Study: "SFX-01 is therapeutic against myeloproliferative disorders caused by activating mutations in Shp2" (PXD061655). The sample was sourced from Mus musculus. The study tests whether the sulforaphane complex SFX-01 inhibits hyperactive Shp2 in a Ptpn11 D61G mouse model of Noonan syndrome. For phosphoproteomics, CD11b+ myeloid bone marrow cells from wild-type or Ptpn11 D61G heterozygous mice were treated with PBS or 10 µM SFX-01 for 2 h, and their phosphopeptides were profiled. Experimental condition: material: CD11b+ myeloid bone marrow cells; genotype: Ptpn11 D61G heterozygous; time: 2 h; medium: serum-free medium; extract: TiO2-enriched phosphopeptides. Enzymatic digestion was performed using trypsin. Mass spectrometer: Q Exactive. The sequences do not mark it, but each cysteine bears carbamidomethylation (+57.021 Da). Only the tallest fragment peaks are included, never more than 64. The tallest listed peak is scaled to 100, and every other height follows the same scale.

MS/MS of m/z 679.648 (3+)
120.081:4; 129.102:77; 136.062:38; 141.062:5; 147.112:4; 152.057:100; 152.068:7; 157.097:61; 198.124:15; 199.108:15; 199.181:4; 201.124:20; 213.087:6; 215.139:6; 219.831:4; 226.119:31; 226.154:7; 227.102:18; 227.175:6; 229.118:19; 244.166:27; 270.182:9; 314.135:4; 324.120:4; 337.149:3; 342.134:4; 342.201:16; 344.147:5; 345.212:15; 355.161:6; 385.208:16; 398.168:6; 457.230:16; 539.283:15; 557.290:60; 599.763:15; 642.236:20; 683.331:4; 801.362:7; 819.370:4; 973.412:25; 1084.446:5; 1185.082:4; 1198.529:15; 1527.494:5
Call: [+43.0058]-LLDLDPEPQGDEDPDTPK, probability 90%
Chemical formula: C86H133N21O36 | Theoretical neutral mass: 2035.9222 Da | Bonds covered: 10 of 17 | Order not shown by the fragments: L4-E7, P8-Q9, G10-D11, E12-D13, P14-D15
Peak annotations: 147.112 y1, 244.166 y2, 345.212 y3, 557.290 y5, 801.362 y7, 973.412 y9, 1198.529 y11, 599.763 y11²⁺, 157.097 b1, 270.182 b2, 385.208 b3, 226.154 y2-H2O, 539.283 y5-H2O, 1084.446 y10-NH3, 129.102 a1, 198.124 internal-PQ-CO, 199.108 internal-TP, 201.124 internal-LD-CO, 213.087 internal-DP, 226.119 internal-PQ, 227.102 internal-PE, 229.118 internal-LD, 314.135 internal-PDT, 337.149 internal-EPQ-H2O, 342.201 internal-LDL, 344.147 internal-DLD, 355.161 internal-EPQ, 398.168 internal-PQGD, 457.230 internal-LDLD, 642.236 internal-PQGDED